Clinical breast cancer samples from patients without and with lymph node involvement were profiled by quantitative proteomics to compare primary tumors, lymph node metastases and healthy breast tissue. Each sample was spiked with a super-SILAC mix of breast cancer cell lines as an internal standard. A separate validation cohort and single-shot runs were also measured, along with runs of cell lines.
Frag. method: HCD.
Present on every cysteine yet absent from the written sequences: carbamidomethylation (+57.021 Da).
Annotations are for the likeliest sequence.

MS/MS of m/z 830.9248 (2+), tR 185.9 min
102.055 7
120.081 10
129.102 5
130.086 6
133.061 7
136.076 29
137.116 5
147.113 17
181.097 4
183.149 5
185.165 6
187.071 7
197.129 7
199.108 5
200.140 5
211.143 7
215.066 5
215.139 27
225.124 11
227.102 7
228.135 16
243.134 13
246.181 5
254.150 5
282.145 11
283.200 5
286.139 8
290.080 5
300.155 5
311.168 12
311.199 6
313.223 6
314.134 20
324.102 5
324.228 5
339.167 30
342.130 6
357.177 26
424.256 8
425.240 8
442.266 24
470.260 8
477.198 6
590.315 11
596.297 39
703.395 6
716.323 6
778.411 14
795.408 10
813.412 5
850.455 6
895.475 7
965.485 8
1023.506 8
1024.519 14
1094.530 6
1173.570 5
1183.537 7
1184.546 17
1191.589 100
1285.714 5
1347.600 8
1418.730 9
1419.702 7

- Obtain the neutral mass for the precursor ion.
  First m/z − 1.00728, then × 2: 1659.835 Da.

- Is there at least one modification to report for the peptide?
  None.

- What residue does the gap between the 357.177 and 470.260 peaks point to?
  Subtraction gives 113.083, which matches the residue mass of leucine or isoleucine (L/I) (113.084).

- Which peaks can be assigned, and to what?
  147.113 = y1 +K, 590.315 = y5, 703.395 = y6 +L, 965.485 = y8 +DF, 1094.530 = y9 +E, 1191.589 = y10 +P, 596.297 = y10^2+, 243.134 = b2 +EL, 300.155 = b3 +G, 357.177 = b4 +G, 470.260 = b5 +L, 129.102 = y1-H2O, 130.086 = y1-NH3, 1173.570 = y10-H2O, 225.124 = b2-H2O, 282.145 = b3-H2O, 339.167 = b4-H2O, 102.055 = a1, 215.139 = a2, 442.266 = a5, 183.149 = internal LP-CO, 199.108 = internal PE-CO, 200.140 = internal LN-CO, 211.143 = internal LP, 227.102 = internal PE, 228.135 = internal LN, 342.130 = internal PED, 716.323 = internal PEDFLN, 120.081 = F immonium

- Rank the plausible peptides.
  ELGGLPEDFLNSLEK, almost certain, 99%

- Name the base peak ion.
  The peak at m/z 1191.589 is y10: the last 10 residues (PEDFLNSLEK), charge 1+.

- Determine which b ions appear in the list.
  b2, b3, b4 and b5.

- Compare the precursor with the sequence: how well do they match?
  Calculated m/z: 830.9251; error: -0.3 ppm.